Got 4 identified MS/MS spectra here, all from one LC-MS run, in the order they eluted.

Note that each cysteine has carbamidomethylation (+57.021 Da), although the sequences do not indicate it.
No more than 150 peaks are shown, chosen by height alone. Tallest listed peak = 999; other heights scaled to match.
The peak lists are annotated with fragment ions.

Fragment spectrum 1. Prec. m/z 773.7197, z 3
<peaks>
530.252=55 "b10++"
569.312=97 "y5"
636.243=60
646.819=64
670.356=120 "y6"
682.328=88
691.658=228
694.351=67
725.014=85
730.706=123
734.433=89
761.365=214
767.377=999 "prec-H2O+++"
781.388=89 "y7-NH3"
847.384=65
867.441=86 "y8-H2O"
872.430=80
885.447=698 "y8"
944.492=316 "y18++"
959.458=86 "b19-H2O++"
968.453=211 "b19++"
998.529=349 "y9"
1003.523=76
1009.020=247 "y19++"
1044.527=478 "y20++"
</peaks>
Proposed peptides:
* ETAEAGRDKTGGFLSQTGEHVK isolated at M+1, probability 90%
Modifications: none
Calculated monoisotopic mass: 2317.1299 Da
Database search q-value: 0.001
Order not fixed by the main ion series: E1-T2, A5-T10, G11-F13, S15-Q16, G18-E19, H20-K22

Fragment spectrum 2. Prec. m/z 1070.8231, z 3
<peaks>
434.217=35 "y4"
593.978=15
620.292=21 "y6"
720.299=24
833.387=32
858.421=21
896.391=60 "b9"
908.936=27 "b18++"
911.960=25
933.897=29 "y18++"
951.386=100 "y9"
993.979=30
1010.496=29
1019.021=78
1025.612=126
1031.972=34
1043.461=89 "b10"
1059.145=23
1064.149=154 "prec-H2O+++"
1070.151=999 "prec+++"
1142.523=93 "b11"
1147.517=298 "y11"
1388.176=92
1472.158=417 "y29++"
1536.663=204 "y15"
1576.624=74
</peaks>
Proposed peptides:
* HQTEGGGTQFVSLSDKGSNMPVSDEGEGETK isolated at M+2, probability 90%
Modifications: none
Calculated monoisotopic mass: 3207.4262 Da
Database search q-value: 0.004
Order not fixed by the main ion series: H1-Q2, T3-Q9, S12-L13, S14-K16, G17-S18, N19-M20, P21-V22, S23-E25, G26-E27, G28-K31

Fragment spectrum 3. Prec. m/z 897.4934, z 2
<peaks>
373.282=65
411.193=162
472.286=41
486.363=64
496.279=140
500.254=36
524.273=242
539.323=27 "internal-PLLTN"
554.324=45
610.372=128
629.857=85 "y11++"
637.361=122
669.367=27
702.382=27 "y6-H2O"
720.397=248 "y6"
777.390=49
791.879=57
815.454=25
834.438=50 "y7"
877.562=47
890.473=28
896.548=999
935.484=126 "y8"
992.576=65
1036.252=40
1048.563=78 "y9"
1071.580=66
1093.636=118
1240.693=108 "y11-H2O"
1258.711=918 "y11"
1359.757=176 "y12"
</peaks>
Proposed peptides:
* TSVFTPLLTNPKLDTF, probability 90%
Modifications: none
Calculated monoisotopic mass: 1792.9611 Da
Precursor error: +6.2 ppm
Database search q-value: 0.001
Order not fixed by the main ion series: T1-F4, P6-L7, P11-F16

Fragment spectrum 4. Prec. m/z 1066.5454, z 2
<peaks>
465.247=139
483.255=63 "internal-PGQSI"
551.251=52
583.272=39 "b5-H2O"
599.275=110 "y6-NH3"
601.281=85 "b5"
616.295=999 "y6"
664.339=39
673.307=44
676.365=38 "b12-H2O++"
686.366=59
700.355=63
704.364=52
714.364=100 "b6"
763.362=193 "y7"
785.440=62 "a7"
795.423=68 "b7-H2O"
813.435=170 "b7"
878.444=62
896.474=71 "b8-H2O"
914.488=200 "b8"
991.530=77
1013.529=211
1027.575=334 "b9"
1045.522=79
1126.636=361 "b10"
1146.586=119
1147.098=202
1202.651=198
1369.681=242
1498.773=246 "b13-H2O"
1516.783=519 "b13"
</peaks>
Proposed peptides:
* IKDEDIVTLVDQFPGQSID, probability 90%
Modifications: none
Calculated monoisotopic mass: 2131.0685 Da
Precursor error: +3.6 ppm
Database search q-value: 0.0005
Order not fixed by the main ion series: I1-D5, D11-Q12, P14-D19

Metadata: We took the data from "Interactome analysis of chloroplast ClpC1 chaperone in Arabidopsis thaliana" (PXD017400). The sample was obtained from Arabidopsis thaliana. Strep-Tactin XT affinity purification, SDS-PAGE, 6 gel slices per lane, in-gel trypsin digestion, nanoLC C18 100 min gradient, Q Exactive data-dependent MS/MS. Experimental condition: material: rosette leaf, StrepTactin affinity eluate. Proteins were subjected to digestion with trypsin. The data come from Q Exactive.